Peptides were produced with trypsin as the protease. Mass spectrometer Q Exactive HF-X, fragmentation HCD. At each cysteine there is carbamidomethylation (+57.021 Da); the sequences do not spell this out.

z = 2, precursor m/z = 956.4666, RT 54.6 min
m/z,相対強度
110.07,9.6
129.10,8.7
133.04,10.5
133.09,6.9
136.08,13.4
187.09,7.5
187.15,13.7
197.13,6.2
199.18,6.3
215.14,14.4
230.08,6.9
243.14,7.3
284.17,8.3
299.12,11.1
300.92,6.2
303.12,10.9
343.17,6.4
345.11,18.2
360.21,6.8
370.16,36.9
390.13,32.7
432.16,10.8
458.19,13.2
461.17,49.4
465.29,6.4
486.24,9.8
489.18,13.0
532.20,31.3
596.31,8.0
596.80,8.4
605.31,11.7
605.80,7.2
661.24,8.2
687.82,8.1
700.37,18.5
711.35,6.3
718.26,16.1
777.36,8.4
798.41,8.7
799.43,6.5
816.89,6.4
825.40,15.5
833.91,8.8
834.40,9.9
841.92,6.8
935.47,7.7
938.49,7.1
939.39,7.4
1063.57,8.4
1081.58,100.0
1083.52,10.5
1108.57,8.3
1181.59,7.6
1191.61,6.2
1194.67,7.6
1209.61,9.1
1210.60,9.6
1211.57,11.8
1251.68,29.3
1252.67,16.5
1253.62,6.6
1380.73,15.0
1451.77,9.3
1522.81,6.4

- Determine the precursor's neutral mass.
  Mass (neutral) 1910.919 Da, computed as (m/z − 1.00728) × 2.

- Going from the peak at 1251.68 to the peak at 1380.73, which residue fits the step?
  The residue mass of glutamate (E) is 129.04, which matches the gap of 129.05.

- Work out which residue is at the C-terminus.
  K, lysine.

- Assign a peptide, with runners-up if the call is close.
  (carb)-WCAAEGLPNAVTLSDHK - 90%

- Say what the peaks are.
  1081.58 is y10, 461.17 is b3, 390.13 is b2, 532.20 is b4, 1251.68 is y12, 700.37 is y6, 718.26 is b6, 1380.73 is y13, 215.14 is internal TL, 187.15 is internal TL-CO, 303.12 is internal CAA, 432.16 is internal CAAE, 133.04 is immonium C(cam), 486.24 is y4, 110.07 is immonium H, 1451.77 is y14, 129.10 is y1-H2O, 1063.57 is y10-H2O, 284.17 is y2, 661.24 is b5, 1194.67 is y11, 841.92 is y16^2+, 799.43 is y7, 1522.81 is y15, 197.13 is internal TL-H2O

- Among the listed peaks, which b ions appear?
  b2, b3, b4, b5 and b6.

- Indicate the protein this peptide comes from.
  Thiol peroxidase (tpx, A0A291KH58, Brochothrix thermosphacta), residues 94 to 110.

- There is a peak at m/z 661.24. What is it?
  m/z 661.24 is identified as b5, representing the first 5 residues (WCAAE), charge 1+.

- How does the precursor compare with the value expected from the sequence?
  +12.6 ppm, based on a calculated m/z of 956.4545.